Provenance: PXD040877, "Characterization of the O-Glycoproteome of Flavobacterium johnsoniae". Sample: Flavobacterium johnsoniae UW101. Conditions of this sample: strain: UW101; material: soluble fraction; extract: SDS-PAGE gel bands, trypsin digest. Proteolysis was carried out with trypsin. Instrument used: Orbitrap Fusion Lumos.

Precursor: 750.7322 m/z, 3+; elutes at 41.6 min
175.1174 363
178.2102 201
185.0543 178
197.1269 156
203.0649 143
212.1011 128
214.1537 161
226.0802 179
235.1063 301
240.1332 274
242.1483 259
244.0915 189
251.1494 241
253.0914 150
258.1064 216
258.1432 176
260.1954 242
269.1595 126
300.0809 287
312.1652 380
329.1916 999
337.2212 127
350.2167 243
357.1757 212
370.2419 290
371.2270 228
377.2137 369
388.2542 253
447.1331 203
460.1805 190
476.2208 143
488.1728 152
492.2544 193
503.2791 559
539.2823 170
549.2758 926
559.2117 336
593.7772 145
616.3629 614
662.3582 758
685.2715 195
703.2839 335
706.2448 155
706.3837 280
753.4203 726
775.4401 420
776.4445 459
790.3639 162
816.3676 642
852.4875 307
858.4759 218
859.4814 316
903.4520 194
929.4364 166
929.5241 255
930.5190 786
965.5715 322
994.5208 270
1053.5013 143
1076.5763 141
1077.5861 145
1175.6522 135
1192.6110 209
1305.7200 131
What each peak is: 260.1954 [y2 +LK], 388.2542 [y3 +Q], 503.2791 [y4 +D], 616.3629 [y5 +L], 753.4203 [y6 +H], 377.2137 [y6++], 852.4875 [y7 +V], 965.5715 [y8 +L], 203.0649 [b2 +DS], 447.1331 [b4 +DE], 703.2839 [b6 +KQ], 816.3676 [b7 +L], 593.7772 [b10++ +LQE], 370.2419 [y3-H2O], 371.2270 [y3-NH3], 185.0543 [b2-H2O], 300.0809 [b3-H2O], 685.2715 [b6-H2O], 350.2167 [LVH internal], 357.1757 [QEV internal]
Peptide call: DSDEKQLLQEVLVHLDQLK (0.99)
Mods: none; Calculated mass: 2249.1903 Da; Error: -6.9 ppm; Matched intensity: 35%; Cleavages seen: 12 of 18; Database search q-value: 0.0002; From protein: Aromatic amino acid hydroxylase (Fjoh_1902, A5FIM7); Protein positions: 544-562; Taxon: Flavobacterium johnsoniae; Neutral mass: 2249.175 Da; Order not shown by the fragments: D1-S2, D3-E4, K5-Q6, L8-E10, L18-K19
Likely co-fragmented peptide: ENDFAM(+15.99)ILGYPGR (2+, m/z 749.85): 175.1174 [y1], 244.0915 [b2], 329.1916 [y3], 492.2544 [y4], 549.2758 [y5], 662.3582 [y6], 775.4401 [y7]